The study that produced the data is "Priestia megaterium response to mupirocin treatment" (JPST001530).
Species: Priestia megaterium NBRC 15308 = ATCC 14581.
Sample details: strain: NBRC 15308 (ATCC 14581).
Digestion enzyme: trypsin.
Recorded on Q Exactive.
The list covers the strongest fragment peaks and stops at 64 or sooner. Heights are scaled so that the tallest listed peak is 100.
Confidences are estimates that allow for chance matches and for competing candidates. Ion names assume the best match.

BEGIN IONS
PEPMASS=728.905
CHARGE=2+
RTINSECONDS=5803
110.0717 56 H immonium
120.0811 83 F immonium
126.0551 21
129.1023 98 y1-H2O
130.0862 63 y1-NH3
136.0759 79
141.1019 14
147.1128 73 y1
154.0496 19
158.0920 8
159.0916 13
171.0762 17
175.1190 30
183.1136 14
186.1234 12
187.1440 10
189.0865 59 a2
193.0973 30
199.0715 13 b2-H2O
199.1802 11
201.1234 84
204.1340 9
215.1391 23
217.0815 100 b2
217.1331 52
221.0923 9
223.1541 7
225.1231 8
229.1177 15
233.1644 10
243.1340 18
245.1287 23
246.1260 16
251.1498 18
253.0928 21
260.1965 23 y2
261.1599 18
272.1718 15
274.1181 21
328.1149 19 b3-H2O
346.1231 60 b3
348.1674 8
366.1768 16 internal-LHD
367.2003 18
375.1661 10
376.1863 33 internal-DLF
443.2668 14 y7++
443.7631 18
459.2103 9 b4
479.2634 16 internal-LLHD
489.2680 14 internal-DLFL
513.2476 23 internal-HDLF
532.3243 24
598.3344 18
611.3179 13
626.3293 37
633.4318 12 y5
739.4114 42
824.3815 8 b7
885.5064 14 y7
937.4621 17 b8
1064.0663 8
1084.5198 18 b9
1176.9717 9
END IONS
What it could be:
  SEELLHDLFLIK | firm
Modified residues: none
Formula: C68H109N15O20
Calculated monoisotopic mass: 1455.7973 Da
Share of listed intensity explained: 50%
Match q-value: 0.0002
Organism: Priestia megaterium